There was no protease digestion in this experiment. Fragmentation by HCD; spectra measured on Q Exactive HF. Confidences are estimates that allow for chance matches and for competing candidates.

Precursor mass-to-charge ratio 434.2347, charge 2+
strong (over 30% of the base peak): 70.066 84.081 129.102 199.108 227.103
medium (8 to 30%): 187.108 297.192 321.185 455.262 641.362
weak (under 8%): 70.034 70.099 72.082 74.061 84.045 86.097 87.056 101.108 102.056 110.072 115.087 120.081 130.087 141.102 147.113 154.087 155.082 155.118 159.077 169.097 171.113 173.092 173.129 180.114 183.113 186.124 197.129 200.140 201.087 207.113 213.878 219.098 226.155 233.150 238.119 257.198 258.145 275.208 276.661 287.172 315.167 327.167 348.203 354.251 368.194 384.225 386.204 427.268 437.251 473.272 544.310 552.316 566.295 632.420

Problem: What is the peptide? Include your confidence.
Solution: PEPAKSAPA - 0.95

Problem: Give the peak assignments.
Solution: imm(P) = 70.066, imm(E-18) = 84.045, imm(K-17) = 84.081, imm(K) = 101.108, imm(E) = 102.056, internal-SA = 159.077, y2-18 = 169.097, y2 = 187.108, a2 = 199.108, internal-AK = 200.140, b2 = 227.103, y3 = 258.145, internal-AKS = 287.172, internal-PAK = 297.192, y7(2+) = 321.185, y4-18 = 327.167, internal-PAKS = 384.225, y5-18 = 455.262, y5 = 473.272, y6 = 544.310, internal-PAKSAP = 552.316, y7 = 641.362

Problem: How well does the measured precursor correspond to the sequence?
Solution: Using the theoretical m/z of 434.2322, one obtains an error of +5.8 ppm.

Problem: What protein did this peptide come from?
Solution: Histone H2B type 1-J (H2BC11, P06899), residues 2 to 10 (not unique: other genes encoding it, 4).

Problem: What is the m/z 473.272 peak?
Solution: That peak, m/z 473.272, is y5: the last 5 residues (KSAPA), charge 1+.